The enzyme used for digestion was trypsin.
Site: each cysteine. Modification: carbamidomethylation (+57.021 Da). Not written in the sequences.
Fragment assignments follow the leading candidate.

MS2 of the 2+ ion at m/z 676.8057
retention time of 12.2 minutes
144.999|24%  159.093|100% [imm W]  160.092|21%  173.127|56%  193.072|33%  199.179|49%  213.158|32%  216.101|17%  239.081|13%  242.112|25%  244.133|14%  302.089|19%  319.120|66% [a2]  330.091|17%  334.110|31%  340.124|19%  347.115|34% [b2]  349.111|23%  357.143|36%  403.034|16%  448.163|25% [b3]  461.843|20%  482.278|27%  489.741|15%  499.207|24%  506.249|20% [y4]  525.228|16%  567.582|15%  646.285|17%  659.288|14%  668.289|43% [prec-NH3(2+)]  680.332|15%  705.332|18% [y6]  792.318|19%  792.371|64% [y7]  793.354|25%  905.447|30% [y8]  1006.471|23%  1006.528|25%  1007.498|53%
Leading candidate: WCTISQAEETK
ID confidence: 0.99
Alternative assignments: none in contention
Formula: C57H89N15O21S
Theoretical neutral mass: 1351.6078 Da
Bonds covered: 5 of 10
Observed mass: 1351.597 Da
Order not shown by the fragments: W1-C2, Q6-A7, E8-K11